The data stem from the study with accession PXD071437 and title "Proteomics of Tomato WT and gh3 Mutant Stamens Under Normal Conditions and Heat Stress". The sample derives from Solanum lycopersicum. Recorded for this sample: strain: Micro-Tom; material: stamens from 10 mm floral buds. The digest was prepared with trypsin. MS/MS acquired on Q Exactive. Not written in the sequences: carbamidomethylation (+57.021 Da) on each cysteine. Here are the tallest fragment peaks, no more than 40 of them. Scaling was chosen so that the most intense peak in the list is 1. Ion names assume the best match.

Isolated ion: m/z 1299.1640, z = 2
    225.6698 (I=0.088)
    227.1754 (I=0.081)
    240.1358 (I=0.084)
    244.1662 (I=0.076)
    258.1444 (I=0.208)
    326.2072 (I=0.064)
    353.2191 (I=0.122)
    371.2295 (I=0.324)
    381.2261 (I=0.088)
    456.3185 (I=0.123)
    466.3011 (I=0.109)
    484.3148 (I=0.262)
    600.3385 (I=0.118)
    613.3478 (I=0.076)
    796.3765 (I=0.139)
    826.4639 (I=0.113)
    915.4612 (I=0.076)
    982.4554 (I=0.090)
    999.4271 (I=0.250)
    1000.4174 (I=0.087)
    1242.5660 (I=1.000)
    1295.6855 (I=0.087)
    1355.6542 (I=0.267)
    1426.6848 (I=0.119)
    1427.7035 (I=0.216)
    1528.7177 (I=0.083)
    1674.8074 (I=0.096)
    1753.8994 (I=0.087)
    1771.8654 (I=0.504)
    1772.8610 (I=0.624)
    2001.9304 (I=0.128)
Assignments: 244.1662 = y2, 381.2261 = y3, 796.3765 = y6, 982.4554 = y7, 1242.5660 = y9, 1355.6542 = y10, 1426.6848 = y11, 1674.8074 = y13, 1771.8654 = y14, 227.1754 = b2, 371.2295 = b4, 484.3148 = b5, 826.4639 = b8, 353.2191 = b4-H2O, 466.3011 = b5-H2O, 456.3185 = a5, 240.1358 = internal LGS-H2O, 258.1444 = internal LGS, 1772.8610 = y14 13C
ID: ILGSLINDPTFALPYWNWDHPK
Confidence: secure
PTMs: none; Theoretical neutral mass: 2596.3114 Da; Error: +0.8 ppm; Matched intensity: 77%; Cleavages seen: 12 of 21; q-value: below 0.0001; Residues the ladder does not order: G3-S4, I6-D8, T10-F11, P14-Y15, N17-D19, P21-K22